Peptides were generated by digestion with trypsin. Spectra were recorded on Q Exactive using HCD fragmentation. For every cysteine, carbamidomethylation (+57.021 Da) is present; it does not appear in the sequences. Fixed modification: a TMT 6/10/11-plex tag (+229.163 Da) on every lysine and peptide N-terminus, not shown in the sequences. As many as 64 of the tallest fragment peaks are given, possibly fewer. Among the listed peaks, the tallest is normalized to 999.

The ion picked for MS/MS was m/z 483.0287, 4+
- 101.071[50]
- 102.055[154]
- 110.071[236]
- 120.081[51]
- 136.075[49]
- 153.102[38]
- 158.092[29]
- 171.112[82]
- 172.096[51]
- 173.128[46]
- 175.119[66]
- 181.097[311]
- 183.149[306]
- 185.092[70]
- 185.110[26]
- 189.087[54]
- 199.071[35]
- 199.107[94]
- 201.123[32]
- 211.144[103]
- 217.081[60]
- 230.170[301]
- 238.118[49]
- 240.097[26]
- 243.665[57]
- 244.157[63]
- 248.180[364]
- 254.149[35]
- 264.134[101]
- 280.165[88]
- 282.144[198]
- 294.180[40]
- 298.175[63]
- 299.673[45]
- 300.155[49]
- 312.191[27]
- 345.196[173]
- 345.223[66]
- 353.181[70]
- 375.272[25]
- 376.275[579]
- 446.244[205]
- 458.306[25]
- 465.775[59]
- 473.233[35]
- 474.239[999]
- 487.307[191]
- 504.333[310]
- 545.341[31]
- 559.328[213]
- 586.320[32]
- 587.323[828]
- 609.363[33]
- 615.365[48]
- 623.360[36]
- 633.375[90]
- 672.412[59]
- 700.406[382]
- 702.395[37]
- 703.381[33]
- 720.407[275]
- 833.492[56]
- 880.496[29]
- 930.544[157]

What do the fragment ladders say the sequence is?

Since the precursor at m/z 483.0287 has charge 4+, its neutral mass is 1928.086 Da.

y series from the C-terminal end, starting value H2O + H+ (19.018):
y1 376.275: +357.257 = K(+229.16)
y2 504.333: +128.058 = Q
y3 633.375: +129.042 = E
y4 720.407: +87.032 = S
y5 833.492: +113.085 = L/I
y6 930.544: +97.052 = P
Final y -> MH+: 998.55 = an unresolved gap

Stepping through the b ions from the N-terminus, beginning from a proton (1.007):
b1 345.196: +344.189 = D with the terminal +229.16
b2 474.239: +129.043 = E
b3 587.323: +113.084 = L/I
b4 700.406: +113.083 = L/I

Between the cleavages of b 700.406 and y 930.544, by the precursor mass: 299.15 = a gap that may be L/I + W (this step gives no order)

What the steps support is DELL<299.15>PLSEQK; they leave the rest open. Read L as L or I.

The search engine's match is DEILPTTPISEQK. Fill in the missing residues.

Gap 299.15 -> PTT (299.148)
Calculated mass 1928.087 Da; observed 1928.086 Da.

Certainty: 0.99
Interpreted peaks: 474.239 b2; 587.323 b3; 376.275 y1; 700.406 b4; 181.097 internal PT-H2O; 504.333 y2; 183.149 internal LP-CO; 230.170 cleaved tag; 720.407 y4; 559.328 a3; 446.244 a2; 282.144 internal PTT-H2O; 487.307 y2-NH3; 345.196 b1; 930.544 y6; 102.055 imm E; 211.144 internal LP; 199.107 internal PT; 633.375 y3; 280.165 internal PIS-H2O; 171.112 internal PT-CO; 298.175 internal PIS; 244.157 y2-NH3 2+; 217.081 internal SE; 672.412 a4; 465.775 y6 2+; 833.492 y5; 189.087 internal SE-CO; 101.071 imm Q; 300.155 internal PTT; 615.365 y3-H2O; 173.128 internal IS-CO; 294.180 internal LPT-H2O; 702.395 y4-H2O; 199.071 internal SE-H2O; 703.381 y4-NH3; 201.123 internal IS; 880.496 b6-H2O; 312.191 internal LPT